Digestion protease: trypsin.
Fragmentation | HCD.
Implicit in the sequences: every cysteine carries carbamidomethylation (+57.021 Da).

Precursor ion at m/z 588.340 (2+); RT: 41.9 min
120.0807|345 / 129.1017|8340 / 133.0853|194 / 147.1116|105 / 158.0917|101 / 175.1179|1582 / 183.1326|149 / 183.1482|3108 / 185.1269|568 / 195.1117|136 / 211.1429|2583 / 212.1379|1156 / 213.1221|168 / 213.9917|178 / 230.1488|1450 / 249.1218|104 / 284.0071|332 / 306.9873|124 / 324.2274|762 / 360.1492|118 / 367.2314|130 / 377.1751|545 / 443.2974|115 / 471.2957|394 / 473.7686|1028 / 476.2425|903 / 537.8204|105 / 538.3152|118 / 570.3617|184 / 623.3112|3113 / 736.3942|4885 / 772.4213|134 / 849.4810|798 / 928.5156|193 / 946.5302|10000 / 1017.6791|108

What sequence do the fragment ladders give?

The 2+ precursor at m/z 588.340 corresponds to a neutral mass of 1174.665 Da.

Reading the y ions from the C-terminus, with water plus a proton (19.018) as the start:
y1 175.1179: +156.1001 = R
y3 377.1751: +202.0572 = possibly D + S (order not shown)
y4 476.2425: +99.0674 = V
y5 623.3112: +147.0687 = F
y6 736.3942: +113.0830 = L/I
y7 849.4810: +113.0868 = L/I
y8 946.5302: +97.0492 = P
From the last y ion to the intact peptide (MH+): 229.14 = possibly K + T (order not shown)

These steps get as far as [229.14]PLLFV[202.0572]R, leaving the gaps open. Read L as L or I.

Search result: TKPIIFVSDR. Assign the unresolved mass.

The gap of 229.14 is TK, calculated 229.143.
The gap of 202.0572 is SD, calculated 202.059.
Peptide mass: 1174.671 Da (calculated).

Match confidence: 0.99
Identified fragments:
120.0807 imm. F
158.0917 y1-NH3
175.1179 y1
183.1482 internal-PI-CO
211.1429 internal-PI
212.1379 b2-H2O
213.1221 b2-NH3
230.1488 b2
324.2274 internal-PII
360.1492 y3-NH3
377.1751 y3
471.2957 internal-PIIF
473.7686 y8++
476.2425 y4
537.8204 y9++
570.3617 internal-PIIFV
623.3112 y5
736.3942 y6
849.4810 y7
928.5156 y8-H2O
946.5302 y8